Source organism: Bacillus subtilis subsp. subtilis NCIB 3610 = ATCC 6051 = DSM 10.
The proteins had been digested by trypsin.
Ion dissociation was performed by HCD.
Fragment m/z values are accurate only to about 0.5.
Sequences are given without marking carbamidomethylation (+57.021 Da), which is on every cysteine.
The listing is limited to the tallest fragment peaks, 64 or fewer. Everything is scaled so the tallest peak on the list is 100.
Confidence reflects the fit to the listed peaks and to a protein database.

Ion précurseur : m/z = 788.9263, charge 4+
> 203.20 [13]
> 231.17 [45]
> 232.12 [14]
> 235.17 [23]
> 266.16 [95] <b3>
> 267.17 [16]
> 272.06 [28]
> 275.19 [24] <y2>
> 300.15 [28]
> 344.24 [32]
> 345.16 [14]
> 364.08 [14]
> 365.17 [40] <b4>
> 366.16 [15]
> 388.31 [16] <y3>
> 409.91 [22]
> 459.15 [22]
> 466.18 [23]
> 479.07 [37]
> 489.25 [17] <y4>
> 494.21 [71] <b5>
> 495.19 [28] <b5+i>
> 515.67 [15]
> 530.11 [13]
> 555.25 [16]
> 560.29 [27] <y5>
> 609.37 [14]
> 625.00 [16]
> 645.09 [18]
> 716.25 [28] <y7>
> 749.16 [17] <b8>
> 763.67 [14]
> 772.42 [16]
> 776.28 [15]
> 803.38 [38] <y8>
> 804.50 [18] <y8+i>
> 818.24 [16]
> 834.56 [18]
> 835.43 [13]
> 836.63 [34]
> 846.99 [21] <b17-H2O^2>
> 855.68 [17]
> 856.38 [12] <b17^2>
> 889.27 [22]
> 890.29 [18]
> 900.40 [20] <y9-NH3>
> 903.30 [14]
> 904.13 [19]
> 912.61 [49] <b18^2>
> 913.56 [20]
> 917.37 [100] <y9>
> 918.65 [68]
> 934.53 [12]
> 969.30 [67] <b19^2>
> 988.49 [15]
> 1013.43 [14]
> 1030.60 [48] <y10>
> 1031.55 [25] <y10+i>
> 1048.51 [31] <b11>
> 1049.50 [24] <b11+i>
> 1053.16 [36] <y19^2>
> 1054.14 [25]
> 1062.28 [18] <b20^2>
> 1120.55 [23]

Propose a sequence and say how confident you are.
GHAVEPSASLVPHEDPSLLWINSGVATLKK
Est. probability: 0.99